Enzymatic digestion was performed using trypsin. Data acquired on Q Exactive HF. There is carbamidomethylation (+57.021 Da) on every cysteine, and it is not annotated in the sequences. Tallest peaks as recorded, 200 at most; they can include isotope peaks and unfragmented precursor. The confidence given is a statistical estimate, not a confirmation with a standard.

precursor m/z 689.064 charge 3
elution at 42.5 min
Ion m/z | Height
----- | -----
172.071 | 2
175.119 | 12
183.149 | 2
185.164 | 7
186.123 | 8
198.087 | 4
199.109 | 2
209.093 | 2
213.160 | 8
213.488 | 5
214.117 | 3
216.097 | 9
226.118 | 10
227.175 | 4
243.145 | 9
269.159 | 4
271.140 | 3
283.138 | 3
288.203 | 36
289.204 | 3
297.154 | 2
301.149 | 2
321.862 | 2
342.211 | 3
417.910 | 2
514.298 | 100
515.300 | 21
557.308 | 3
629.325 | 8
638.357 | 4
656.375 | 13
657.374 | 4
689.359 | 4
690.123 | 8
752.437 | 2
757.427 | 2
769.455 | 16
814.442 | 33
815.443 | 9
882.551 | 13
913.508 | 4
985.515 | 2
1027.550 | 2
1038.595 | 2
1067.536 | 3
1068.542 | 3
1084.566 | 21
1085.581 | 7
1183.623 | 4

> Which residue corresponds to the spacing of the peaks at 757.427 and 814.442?
It works out to 57.015, which fits glycine (G) (residue mass 57.021).

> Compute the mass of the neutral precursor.
Neutral mass: 2064.170 Da; formula: (m/z − 1.00728) × 3.

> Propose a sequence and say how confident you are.
1. AGSVNKVILVGNVGKDPEIR - 0.99

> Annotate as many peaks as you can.
175.119 → y1
288.203 → y2
514.298 → y4
629.325 → y5
757.427 → y6
814.442 → y7
913.508 → y8
1027.550 → y9
1084.566 → y10
216.097 → b3
557.308 → b6
656.375 → b7
769.455 → b8
882.551 → b9
1067.536 → y10-NH3
198.087 → b3-H2O
297.154 → b4-H2O
638.357 → b7-H2O
752.437 → b8-NH3
172.071 → int GN
185.164 → int VI-CO
186.123 → int GK
213.160 → int VI
214.117 → int VN
227.175 → int IL
243.145 → int NK
271.140 → int VGN
283.138 → int SVN-H2O
301.149 → int SVN
342.211 → int VNK
289.204 → y2 13C
515.300 → y4 13C
657.374 → b7 13C
815.443 → y7 13C
1068.542 → y10-NH3 13C

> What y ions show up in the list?
y1, y2, y4, y5, y6, y7, y8, y9 and y10.

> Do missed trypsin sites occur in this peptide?
Yes, 2: after K6 and K15.

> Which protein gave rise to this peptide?
Single-stranded DNA-binding protein (SAMN04488557_1131, A0A1I7N2Q4, Hyphomicrobium facile), residues 2 to 21 (not unique: other genes encoding it, 1).